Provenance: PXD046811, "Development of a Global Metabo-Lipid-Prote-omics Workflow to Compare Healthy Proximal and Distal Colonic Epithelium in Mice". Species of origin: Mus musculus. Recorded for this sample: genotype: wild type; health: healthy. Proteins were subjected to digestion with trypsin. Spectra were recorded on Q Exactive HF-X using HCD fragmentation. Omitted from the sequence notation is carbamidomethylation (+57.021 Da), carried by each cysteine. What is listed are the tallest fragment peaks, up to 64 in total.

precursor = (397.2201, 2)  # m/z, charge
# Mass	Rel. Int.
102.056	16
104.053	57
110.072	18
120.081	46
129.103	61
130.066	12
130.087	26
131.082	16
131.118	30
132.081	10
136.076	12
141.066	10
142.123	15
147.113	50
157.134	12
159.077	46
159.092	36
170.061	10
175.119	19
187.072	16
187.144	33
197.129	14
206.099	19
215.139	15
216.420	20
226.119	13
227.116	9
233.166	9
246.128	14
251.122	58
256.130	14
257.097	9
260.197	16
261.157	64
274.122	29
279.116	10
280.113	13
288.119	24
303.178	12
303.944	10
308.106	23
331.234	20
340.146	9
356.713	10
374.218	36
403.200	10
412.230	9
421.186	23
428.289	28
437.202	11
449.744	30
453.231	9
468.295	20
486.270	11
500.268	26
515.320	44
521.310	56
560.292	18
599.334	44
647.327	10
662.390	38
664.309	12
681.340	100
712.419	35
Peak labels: imm. M (104.053) | imm. F (120.081) | y1-18 (129.103) | y1-17 (130.087) | y1 (147.113) | a2 (251.122) | SPA internal (256.130) | y2 (260.197) | b2 (279.116) | y3 (331.234) | FSPA internal (403.200) | y4 (428.289) | y5 (515.320) | b6 (647.327) | y6 (662.390)
Candidate: MFSPALK (prob. 99%)
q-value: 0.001 | Organism: Mus musculus | Order taken from the database: none